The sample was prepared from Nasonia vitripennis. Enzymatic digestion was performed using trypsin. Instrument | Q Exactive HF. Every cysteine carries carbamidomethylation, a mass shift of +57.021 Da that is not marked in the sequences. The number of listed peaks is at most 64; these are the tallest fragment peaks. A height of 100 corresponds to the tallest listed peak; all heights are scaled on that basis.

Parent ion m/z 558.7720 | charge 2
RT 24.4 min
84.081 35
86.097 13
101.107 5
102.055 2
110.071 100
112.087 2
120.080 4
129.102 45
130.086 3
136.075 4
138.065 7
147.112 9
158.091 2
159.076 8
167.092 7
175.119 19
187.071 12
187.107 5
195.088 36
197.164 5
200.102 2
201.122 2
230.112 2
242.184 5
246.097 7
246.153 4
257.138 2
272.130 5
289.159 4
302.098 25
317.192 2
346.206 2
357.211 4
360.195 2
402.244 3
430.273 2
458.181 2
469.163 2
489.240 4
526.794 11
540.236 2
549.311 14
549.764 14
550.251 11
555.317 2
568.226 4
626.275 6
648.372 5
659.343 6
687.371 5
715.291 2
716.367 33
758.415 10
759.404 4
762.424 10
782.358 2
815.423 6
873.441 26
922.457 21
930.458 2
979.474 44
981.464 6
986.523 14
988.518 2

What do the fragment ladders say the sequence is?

The 2+ precursor at m/z 558.7720 corresponds to a neutral mass of 1115.529 Da.

Series: y; read from: C-terminus; start: water plus a proton (19.018):
y1 175.119: +156.101 = R
y2 289.159: +114.040 = N
y3 402.244: +113.085 = L/I
y4 549.311: +147.067 = F
y5 648.372: +99.061 = V
y6 762.424: +114.052 = N
y7 922.457: +160.033 = C(+57.02)
y8 979.474: +57.017 = G
Delta mass, final y ion to intact peptide (MH+): 137.06 = H

b-ion series, N-terminus onward, starting at 1.007 (a proton):
b2 195.088: +194.081 = a gap (could be G + H, in either order)
b4 469.163: +274.075 = a gap (could be C(+57.02) + N, in either order)
b5 568.226: +99.063 = V
b6 715.291: +147.065 = F
From the end of the b ladder to the whole peptide (MH+, less water): 383.24 = residues left unassigned

HGCNVFINR is the matched peptide, and its calculated mass is 1115.529 Da. Caveat: nothing in these steps tells L from I.

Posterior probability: 99%
Peak assignments: Imm-H 110.071 | y8 979.474 | b2 195.088 | y7 922.457 | y1 175.119 | p-H2O++ 549.764 | y4 549.311 | Imm-L/I 86.097 | p-NH3++ 550.251 | y6 762.424 | a2 167.092 | y2-NH3 272.130 | y5 648.372 | y2 289.159 | Imm-F 120.080 | b5 568.226 | y3 402.244 | b4 469.163 | b6 715.291 | Imm-R-NH3 112.087 | y1-NH3 158.091 | a5 540.236
Apparently also in the isolation window: DADVGVAEANR (2+), giving b2 187.071 | b3 302.098 | y3 360.195 | y4 489.240 | y6 659.343 | y7 716.367 | y9 930.458